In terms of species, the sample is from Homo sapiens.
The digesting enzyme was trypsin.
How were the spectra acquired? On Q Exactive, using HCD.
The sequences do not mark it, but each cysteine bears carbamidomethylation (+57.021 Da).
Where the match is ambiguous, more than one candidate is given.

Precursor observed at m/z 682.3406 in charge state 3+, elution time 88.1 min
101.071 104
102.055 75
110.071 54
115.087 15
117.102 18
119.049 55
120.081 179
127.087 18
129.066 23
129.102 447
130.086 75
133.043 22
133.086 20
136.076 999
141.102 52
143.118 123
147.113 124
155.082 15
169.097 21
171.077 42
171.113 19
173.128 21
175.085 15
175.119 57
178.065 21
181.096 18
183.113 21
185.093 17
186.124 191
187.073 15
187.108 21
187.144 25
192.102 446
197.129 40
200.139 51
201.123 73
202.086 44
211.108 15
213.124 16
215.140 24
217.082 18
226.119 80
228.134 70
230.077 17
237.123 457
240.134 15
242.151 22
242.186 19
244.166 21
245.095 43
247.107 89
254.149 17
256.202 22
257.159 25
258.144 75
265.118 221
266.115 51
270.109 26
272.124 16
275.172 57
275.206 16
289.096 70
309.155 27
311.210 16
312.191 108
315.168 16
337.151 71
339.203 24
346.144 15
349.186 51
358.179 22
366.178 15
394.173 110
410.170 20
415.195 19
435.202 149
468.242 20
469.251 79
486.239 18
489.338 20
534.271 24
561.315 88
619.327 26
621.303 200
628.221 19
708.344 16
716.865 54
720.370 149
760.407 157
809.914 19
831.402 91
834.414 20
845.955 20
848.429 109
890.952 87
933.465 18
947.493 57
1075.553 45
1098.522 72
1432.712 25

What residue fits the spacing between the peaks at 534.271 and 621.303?
gap=87.032; residue=serine (S); residue mass=87.032

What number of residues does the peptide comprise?
18 residues long.

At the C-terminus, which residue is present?
That is lysine (K).

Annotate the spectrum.
147.113 y1 +K, 275.172 y2 +Q, 435.202 y3 +C, 534.271 y4 +V, 621.303 y5 +S, 720.370 y6 +V, 848.429 y7 +Q, 947.493 y8 +V, 1075.553 y10 +GA, 1432.712 y13 +PM[+15.9949]L, 716.865 y13++, 890.952 y16++ +YGK, 265.118 b2 +YT, 1098.522 b10, 129.102 y1-H2O, 130.086 y1-NH3, 257.159 y2-H2O, 258.144 y2-NH3, 831.402 y7-NH3, 708.344 y13-NH3++, 247.107 b2-H2O, 410.170 b3-H2O, 237.123 a2, 129.066 GA internal, 143.118 LG-CO internal, 169.097 VS-H2O internal, 171.113 LG internal, 186.124 GK internal, 187.108 VS internal, 200.139 VQ-CO internal, 228.134 VQ internal, 242.151 LGA internal, 245.095 PM[+15.9949] internal, 289.096 CQ internal, 315.168 QVS internal, 349.186 YGK internal, 358.179 PM[+15.9949]L internal, 486.239 PM[+15.9949]LGA internal, 101.071 imm. Q, 133.043 imm. C(cam), 136.076 imm. Y

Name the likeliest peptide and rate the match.
YTYGKPM[+15.9949]LGAVQVSVCQK (strong, 90%)

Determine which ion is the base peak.
The peak at m/z 136.076 is the ion imm. Y, which here means the immonium ion of tyrosine.

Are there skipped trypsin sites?
The peptide contains none.